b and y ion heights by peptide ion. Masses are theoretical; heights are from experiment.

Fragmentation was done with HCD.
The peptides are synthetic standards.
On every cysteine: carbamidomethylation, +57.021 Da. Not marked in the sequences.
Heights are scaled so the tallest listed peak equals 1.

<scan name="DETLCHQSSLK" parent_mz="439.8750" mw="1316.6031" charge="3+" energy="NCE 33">
<mz>147.113 245.077 260.197 346.124 347.229 350.193 430.208 434.261 486.198 486.750 537.274 562.320 699.378 859.409 972.493</mz>
<height>0.924 0.555 0.252 0.299 0.110 0.292 1.000 0.245 0.023 0.300 0.415 0.321 0.555 0.593 0.026</height>
<label>"y1" "b2" "y2" "b3" "y3" "y6^2" "y7^2" "y4" "b8^2" "y8^2" "y9^2" "y5" "y6" "y7" "y8"</label>
</scan>

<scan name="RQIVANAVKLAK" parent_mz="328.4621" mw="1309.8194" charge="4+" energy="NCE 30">
<mz>147.113 218.150 285.167 315.221 331.234 372.242 398.251 407.761 459.329 558.397 629.434 743.477 814.515</mz>
<height>0.277 0.136 1.000 0.070 0.150 0.105 0.634 0.174 0.190 0.188 0.247 0.091 0.083</height>
<label>"y1" "y2" "b2" "y6^2" "y3" "y7^2" "b3" "y8^2" "y4" "y5" "y6" "y7" "y8"</label>
</scan>

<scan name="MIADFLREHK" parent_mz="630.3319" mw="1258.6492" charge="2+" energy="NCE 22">
<mz>147.113 245.132 284.172 316.169 413.214 415.238 431.196 472.751 508.270 557.279 564.812 569.315 578.264 682.399 691.348 829.468 847.449 944.495 976.492 1015.532 1113.551 1128.616</mz>
<height>0.508 0.727 0.771 0.157 0.060 0.166 0.468 0.129 0.967 1.000 0.311 0.217 0.228 0.220 0.077 0.465 0.175 0.245 0.823 0.979 0.631 0.076</height>
<label>"y1" "b2" "y2" "b3" "y3" "y6^2" "b4" "y7^2" "y8^2" "b9^2" "y9^2" "y4" "b5" "y5" "b6" "y6" "b7" "y7" "b8" "y8" "b9" "y9"</label>
</scan>

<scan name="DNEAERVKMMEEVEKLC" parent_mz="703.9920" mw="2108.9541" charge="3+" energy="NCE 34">
<mz>179.048 230.077 292.133 358.154 359.120 420.228 430.157 537.256 549.270 602.776 648.339 648.803 667.297 715.301 731.819 776.388 777.381 781.353 814.369 840.910 845.874 876.428 906.424 909.922 940.949 942.464 966.464 1037.464 1073.504 1168.505 1204.545 1333.588</mz>
<height>1.000 0.364 0.233 0.070 0.141 0.167 0.024 0.148 0.119 0.044 0.076 0.012 0.026 0.070 0.048 0.013 0.076 0.028 0.099 0.021 0.034 0.034 0.058 0.034 0.026 0.105 0.035 0.040 0.037 0.009 0.015 0.015</height>
<label>"y1" "b2" "y2" "b6^2" "b3" "y3" "b4" "b9^2" "y4" "b10^2" "y5" "y10^2" "b11^2" "b6" "b12^2" "y12^2" "y6" "b13^2" "b7" "y13^2" "b14^2" "y14^2" "y7" "b15^2" "y15^2" "b8" "b16^2" "y8" "b9" "y9" "b10" "b11"</label>
</scan>